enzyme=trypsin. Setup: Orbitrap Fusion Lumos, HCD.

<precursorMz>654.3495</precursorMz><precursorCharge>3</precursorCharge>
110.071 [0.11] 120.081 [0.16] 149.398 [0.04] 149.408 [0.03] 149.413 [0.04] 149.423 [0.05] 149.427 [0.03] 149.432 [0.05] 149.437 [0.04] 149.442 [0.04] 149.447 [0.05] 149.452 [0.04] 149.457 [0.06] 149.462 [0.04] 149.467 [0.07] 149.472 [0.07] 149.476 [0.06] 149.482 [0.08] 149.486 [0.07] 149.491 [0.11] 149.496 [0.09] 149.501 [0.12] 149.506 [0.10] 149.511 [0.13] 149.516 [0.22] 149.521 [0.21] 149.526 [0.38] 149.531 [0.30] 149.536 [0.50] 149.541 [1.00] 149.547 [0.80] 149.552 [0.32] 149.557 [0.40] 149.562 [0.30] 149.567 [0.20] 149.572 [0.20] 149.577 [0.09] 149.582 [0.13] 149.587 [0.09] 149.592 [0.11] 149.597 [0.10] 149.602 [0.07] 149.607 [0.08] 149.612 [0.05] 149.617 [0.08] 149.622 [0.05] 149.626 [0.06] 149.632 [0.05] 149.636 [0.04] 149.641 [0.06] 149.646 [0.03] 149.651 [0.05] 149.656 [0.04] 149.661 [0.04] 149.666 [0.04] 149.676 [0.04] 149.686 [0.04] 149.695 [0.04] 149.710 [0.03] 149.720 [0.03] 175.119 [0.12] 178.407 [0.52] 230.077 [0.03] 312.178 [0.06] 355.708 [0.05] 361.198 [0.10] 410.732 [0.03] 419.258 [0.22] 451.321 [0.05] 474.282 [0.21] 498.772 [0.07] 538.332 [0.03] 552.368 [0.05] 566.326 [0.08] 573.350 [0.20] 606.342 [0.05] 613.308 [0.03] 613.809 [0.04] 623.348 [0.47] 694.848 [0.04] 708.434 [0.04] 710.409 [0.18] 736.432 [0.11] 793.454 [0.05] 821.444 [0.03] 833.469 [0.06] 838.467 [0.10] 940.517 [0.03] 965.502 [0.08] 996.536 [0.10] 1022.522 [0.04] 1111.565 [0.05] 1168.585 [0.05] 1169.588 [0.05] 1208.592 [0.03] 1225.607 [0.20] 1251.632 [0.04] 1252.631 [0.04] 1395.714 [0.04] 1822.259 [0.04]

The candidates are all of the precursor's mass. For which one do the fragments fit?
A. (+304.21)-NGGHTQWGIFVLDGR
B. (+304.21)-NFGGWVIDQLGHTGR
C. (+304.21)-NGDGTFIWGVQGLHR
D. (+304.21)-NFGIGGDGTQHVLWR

Option D: (+304.21)-NFGIGGDGTQHVLWR.

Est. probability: 99%
Ion assignments: b3 at 623.348; b1 at 419.258; y3 at 474.282; y4 at 573.350; y11 at 1225.607; y5 at 710.409; Imm-F at 120.081; y1 at 175.119; b4 at 736.432; Imm-H at 110.071; y2 at 361.198; y6 at 838.467; y8 at 996.536; b7 at 965.502; b2 at 566.326; y8++ at 498.772; y10 iso1 at 1169.588; y5++ at 355.708; y10 at 1168.585; y9 at 1111.565; b5 at 793.454; b10 iso1 at 1252.631; y11++ iso1 at 613.809; b11++ at 694.848; b10 at 1251.632; b8 at 1022.522; a4 at 708.434; y13 at 1395.714; y11++ at 613.308; y6-NH3 at 821.444; int. GGD at 230.077; a2 at 538.332